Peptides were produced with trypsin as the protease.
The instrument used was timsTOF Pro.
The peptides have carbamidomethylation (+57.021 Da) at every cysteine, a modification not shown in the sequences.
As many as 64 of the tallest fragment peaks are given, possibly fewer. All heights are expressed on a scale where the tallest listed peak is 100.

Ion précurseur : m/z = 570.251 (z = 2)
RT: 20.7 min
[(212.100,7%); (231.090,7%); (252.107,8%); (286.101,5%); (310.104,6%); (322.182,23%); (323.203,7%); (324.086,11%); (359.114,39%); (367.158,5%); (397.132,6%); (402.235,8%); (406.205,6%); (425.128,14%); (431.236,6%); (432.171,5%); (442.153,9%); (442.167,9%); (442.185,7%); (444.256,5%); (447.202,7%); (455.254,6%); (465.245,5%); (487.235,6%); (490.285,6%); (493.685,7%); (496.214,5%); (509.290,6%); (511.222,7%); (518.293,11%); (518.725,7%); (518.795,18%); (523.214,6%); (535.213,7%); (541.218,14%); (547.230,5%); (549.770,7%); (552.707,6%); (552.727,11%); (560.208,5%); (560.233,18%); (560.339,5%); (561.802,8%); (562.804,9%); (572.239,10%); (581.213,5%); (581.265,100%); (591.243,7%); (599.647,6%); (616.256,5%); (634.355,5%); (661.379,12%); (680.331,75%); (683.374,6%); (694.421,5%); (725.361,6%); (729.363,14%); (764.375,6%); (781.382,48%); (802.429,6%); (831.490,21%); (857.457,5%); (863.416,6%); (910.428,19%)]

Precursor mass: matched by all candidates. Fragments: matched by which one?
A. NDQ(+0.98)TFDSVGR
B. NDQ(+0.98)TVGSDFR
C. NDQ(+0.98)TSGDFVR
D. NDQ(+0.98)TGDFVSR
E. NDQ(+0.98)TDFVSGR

Option B.

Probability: 0.85
Next best: N(+0.98)DQTVGSDFR, 0.10
Assignments (best match):
mz,ion
322.182,y2
581.265,y5
680.331,y6
781.382,y7
910.428,y8
359.114,b3
616.256,b6
447.202,y8-NH3^2
442.153,b4-H2O
541.218,b5-H2O